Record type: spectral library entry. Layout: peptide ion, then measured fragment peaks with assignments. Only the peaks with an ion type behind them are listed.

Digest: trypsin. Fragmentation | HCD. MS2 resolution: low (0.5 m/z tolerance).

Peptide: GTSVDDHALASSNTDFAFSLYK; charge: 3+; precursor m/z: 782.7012
- 147.1;39 "y_1"
- 159.1;53 "b_2"
- 310.1;84 "y_2"
- 383.2;21 "b_8-18^2"
- 510.2;56 "y_4"
- 562.1;23 "b_12-18^2"
- 657.3;48 "y_5"
- 684.3;31 "a_7"
- 710.3;29 "y_6-18"
- 712.2;41 "b_7"
- 728.3;100 "y_6"
- 730.2;30 "y_20^3"
- 875.3;62 "y_7"
- 896.2;52 "b_9"
- 897.2;26 "b_9 M+1"
- 967.4;38 "b_10"
- 990.5;85 "y_8"
- 1054.4;25 "b_11"
- 1091.4;42 "y_9"
- 1379.6;35 "y_12"
Chance of being right: 0.99